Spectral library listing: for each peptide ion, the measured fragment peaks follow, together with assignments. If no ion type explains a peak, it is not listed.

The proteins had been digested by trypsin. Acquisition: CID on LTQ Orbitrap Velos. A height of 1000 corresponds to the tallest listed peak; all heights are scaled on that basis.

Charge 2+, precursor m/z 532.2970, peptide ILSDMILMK
199.180=242 (a2)
227.175=277 (b2)
278.152=38 (y2)
314.206=23 (b3)
391.236=45 (y3)
410.208=44 (y7-H2O(2+))
411.220=15 (b4-H2O)
429.231=14 (b4)
466.749=45 (y8-H2O(2+))
504.320=25 (y4)
523.291=191 (prec-H2O(2+))
635.359=32 (y5)
673.359=30 (b6)
750.385=34 (y6)
786.435=21 (b7)
819.406=48 (y7-H2O)
837.417=1000 (y7)
899.472=15 (b8-H2O)
917.481=30 (b8)
932.491=34 (y8-H2O)
950.504=40 (y8)
Reliability: very high